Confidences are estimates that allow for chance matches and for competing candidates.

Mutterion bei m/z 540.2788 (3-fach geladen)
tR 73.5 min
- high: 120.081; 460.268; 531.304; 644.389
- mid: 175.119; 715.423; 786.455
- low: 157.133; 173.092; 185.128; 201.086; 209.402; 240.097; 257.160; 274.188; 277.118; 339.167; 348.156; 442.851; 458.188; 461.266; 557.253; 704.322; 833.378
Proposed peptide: AEEQVFEAALAWVR, high
Mods: none; Chemical formula: C74H111N19O22; Monoisotopic mass: 1617.8151 Da; Precursor error: -0.3 ppm; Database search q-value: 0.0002
Fragment assignments:
- immonium F, 120.081
- internal AL-CO, 157.133
- a2, 173.092
- y1, 175.119
- internal AL, 185.128
- b2, 201.086
- y2-NH3, 257.160
- y2, 274.188
- internal FE, 277.118
- internal FEA, 348.156
- b4, 458.188
- y3, 460.268
- y4, 531.304
- b5, 557.253
- y5, 644.389
- b6, 704.322
- y6, 715.423
- y7, 786.455
- b7, 833.378

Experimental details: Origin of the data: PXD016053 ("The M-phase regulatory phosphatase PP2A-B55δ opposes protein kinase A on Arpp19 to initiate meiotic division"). The material is from Xenopus laevis. The study asks which phosphatase dephosphorylates Arpp19 at serine 109 to release Xenopus oocytes from prophase arrest in response to progesterone, and identifies PP2A-B55δ. Proteomic analysis by LC-MS/MS was used in support of this work. The digest was prepared with trypsin. What were the spectra measured on? Q Exactive Plus.